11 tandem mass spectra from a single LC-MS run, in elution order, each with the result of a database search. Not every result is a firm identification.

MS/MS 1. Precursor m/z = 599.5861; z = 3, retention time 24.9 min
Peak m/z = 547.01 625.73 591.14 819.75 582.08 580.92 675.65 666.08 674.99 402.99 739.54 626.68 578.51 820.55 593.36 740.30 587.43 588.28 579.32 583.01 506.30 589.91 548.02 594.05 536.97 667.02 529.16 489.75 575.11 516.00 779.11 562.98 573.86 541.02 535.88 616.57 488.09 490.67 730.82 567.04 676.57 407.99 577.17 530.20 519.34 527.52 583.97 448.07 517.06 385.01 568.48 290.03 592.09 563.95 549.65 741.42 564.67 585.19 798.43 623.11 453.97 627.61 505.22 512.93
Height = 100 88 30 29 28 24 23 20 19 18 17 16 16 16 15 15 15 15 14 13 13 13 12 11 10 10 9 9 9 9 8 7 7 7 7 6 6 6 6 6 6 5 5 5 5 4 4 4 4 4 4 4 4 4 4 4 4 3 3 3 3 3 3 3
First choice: GTC[+57.0215]EVGTNFHASSC[+57.0215]NR (0.55)
Measured neutral mass: 1795.736 Da
Ion assignments:
448.07	b4
489.75	y8^2
529.16	b5-H2O
547.01	y9^2 or y14^3
580.92	y15^3
625.73	y11^2
674.99	b13^2
675.65	y12^2
819.75	y14^2

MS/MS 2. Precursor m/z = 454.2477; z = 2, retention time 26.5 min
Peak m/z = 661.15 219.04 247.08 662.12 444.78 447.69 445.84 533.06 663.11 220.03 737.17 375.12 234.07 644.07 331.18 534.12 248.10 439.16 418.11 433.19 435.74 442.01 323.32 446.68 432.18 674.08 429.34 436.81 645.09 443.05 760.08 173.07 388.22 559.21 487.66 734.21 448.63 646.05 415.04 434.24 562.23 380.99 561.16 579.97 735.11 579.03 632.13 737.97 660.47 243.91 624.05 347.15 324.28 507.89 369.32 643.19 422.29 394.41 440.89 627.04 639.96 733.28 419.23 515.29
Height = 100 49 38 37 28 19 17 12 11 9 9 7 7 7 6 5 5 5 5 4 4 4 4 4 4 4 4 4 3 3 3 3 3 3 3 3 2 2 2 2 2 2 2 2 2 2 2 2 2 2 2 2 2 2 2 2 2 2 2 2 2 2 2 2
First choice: FVQDAISK (0.85)
Elemental formula: C41H66N10O13
Theoretical neutral mass: 906.4811 Da
Measured neutral mass: 906.481 Da
Ion assignments:
219.04	a2
234.07	y2
247.08	b2
375.12	b3
418.11	y4
419.23	y4 M+1
533.06	y5
534.12	y5 M+1
561.16	b5
661.15	y6
662.12	y6 M+1

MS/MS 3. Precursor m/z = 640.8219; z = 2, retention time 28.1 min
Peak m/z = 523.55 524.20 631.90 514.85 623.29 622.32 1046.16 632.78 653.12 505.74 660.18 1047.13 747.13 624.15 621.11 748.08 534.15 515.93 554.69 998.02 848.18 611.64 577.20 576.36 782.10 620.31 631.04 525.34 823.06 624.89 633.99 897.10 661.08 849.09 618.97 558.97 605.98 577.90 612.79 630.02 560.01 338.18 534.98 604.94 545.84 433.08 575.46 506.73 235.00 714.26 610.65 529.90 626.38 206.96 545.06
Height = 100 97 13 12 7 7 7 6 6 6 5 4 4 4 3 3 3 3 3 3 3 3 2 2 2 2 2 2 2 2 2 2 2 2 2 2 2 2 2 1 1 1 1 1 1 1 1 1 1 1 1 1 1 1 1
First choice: YAPTTSPSSIEK (0.40)
Measured neutral mass: 1279.629 Da
Ion assignments:
514.85	y10-H2O^2
523.55	y10^2
534.15	b5
534.98	b5 M+1
621.11	b6
631.90	precursor-H2O^2
660.18	y6
661.08	y6 M+1
747.13	y7
848.18	y8
849.09	y8 M+1
1046.16	y10
1047.13	y10 M+1

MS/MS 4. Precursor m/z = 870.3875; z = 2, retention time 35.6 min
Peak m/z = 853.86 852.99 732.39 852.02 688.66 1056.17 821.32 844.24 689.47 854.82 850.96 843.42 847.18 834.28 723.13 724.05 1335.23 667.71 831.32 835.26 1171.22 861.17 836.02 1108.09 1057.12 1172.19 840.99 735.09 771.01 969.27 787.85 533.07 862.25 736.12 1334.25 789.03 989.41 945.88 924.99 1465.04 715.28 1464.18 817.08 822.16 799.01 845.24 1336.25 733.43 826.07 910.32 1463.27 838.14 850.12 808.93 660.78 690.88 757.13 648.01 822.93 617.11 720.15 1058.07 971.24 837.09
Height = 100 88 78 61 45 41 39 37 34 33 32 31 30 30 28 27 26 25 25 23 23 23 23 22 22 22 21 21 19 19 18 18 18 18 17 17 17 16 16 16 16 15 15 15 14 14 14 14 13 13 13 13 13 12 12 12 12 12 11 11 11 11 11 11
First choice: YIEYDSSFSDEEKK (0.95)
Elemental formula: C77H110N16O30
Theoretical neutral mass: 1738.7574 Da
Measured neutral mass: 1738.760 Da
Ion assignments:
732.39	y12^2
969.27	y8
1056.17	y9
1057.12	y9 M+1

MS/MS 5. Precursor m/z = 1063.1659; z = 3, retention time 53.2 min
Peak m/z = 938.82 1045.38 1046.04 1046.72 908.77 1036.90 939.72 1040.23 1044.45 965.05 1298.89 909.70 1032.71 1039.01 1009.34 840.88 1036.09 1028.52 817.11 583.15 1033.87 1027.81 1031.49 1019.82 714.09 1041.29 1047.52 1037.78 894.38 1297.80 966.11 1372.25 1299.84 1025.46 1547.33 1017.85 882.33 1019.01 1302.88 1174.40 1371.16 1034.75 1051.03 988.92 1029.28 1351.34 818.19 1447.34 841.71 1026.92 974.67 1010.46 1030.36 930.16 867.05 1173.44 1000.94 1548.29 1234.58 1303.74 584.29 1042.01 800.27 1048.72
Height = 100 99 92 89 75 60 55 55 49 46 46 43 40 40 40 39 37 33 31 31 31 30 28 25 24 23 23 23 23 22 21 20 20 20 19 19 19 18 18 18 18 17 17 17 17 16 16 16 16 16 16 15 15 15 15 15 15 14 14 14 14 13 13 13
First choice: ASEQAPASVDSGASLPSANSDASSGASAMPTPIR (0.90)
Elemental formula: C129H211N39O53S
Theoretical neutral mass: 3186.4735 Da
Measured neutral mass: 3186.476 Da
Ion assignments:
583.15	y5
817.11	y17^2
908.77	y19^2
1009.34	y21^2
1025.46	b11-H2O
1042.01	b23-H2O^2
1044.45	y22^2
1051.03	b23^2
1174.40	y12 or y25^2
1302.88	y28^2 or b29^2
1351.34	y29^2

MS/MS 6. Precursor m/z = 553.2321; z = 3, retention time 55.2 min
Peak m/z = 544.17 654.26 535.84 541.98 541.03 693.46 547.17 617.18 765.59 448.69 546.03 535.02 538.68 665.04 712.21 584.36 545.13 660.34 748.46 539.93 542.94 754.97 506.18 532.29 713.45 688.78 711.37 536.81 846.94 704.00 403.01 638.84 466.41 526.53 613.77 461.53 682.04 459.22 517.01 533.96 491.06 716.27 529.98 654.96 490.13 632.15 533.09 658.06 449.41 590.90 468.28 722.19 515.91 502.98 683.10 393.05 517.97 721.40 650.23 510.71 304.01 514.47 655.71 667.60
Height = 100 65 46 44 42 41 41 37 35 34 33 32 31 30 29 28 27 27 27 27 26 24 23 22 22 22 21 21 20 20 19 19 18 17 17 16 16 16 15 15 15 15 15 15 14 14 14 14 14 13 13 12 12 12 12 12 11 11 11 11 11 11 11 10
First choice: no confident match
Measured neutral mass: 1656.674 Da

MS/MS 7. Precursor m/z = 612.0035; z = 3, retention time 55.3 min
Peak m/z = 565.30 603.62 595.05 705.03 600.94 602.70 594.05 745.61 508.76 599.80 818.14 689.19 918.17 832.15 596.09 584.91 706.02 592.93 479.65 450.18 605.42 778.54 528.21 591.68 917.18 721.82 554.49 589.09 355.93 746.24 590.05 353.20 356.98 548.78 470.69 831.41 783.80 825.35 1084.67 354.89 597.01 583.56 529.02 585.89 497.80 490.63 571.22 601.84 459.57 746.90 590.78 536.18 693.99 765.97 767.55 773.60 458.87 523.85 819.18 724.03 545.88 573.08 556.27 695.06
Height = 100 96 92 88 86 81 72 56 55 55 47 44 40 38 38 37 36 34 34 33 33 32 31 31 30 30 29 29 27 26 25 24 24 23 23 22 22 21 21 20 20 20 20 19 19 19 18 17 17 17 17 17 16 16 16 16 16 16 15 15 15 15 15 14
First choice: no reliable match
Measured neutral mass: 1832.989 Da

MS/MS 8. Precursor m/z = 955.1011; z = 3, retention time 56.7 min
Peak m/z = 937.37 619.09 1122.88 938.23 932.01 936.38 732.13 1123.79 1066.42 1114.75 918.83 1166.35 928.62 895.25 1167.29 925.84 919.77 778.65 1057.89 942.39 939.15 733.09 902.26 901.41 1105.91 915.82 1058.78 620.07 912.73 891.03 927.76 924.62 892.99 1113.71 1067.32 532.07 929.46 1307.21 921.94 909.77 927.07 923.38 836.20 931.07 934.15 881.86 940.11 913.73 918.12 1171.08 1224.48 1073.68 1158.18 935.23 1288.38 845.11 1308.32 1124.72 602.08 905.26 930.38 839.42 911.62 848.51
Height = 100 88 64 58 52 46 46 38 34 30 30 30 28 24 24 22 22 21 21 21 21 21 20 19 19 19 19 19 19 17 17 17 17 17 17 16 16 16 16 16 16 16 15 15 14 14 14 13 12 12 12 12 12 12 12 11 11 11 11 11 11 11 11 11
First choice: VAMTHPMAVTNC[+57.0215]NIDM[+15.9949]ESLISDQNR (0.35); VAMTHPM[+15.9949]AVTNC[+57.0215]NIDMESLISDQNR (0.30); VAM[+15.9949]THPMAVTNC[+57.0215]NIDMESLISDQNR (0.30)
Measured neutral mass: 2862.281 Da
Ion assignments under the best match:
532.07	y4
602.08	y5-NH3
619.09	y5
620.07	y5 M+1
732.13	y6
733.09	y6 M+1
845.11	y7
912.73	y15^2
932.01	y8
1066.42	b19^2
1113.71	y19^2 or b20-H2O^2
1122.88	b20^2
1166.35	b21^2

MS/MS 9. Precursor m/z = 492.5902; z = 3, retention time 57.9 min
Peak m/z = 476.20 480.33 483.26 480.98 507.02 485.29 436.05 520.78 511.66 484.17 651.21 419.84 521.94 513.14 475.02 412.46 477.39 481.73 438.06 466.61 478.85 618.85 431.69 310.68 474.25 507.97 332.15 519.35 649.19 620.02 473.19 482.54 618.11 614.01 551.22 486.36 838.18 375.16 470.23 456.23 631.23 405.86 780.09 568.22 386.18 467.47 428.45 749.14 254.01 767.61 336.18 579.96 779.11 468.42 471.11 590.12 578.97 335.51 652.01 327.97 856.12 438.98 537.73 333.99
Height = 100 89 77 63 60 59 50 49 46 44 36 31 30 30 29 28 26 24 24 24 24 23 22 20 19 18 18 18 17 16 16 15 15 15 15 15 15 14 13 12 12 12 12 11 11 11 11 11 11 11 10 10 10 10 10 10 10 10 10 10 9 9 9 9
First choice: EASNVIIEIAC[+57.0215]TR (0.70)
Measured neutral mass: 1474.749 Da
Ion assignments:
375.16	y6^2
419.84	b8-H2O^2
431.69	y7^2
436.05	y3
483.26	b5-H2O
485.29	b9^2
507.02	y4
507.97	y4 M+1
520.78	b10^2
537.73	y9^2
651.21	b12^2

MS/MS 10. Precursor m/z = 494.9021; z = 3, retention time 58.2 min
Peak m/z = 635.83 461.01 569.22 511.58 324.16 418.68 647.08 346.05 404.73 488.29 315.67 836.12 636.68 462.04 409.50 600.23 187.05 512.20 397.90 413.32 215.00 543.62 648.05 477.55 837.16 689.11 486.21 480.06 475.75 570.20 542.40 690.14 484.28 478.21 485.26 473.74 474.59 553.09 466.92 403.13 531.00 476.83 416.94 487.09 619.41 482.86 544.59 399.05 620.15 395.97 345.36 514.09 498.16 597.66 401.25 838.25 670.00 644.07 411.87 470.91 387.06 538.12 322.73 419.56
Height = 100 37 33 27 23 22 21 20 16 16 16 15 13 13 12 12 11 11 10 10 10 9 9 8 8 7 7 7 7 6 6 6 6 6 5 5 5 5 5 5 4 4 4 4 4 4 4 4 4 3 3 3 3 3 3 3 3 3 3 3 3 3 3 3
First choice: no reliable match
Measured neutral mass: 1481.684 Da

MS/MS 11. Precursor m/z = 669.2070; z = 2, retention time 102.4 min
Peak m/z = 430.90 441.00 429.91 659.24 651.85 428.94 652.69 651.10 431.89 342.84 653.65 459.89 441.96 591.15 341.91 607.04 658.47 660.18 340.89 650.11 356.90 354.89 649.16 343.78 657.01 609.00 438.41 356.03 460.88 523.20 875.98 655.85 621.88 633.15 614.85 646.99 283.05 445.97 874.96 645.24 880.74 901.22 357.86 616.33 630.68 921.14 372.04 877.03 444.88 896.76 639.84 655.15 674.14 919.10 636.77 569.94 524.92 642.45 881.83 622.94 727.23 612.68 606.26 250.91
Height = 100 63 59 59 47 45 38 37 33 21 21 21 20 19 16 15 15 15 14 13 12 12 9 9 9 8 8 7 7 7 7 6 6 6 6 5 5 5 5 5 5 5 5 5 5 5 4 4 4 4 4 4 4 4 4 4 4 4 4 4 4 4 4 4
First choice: no peptide assigned
Measured neutral mass: 1336.399 Da

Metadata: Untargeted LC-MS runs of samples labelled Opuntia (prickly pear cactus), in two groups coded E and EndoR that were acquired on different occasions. Proteolysis: trypsin. Fragmentation method: CID. Low-resolution MS/MS; allow 0.5 m/z on fragment masses.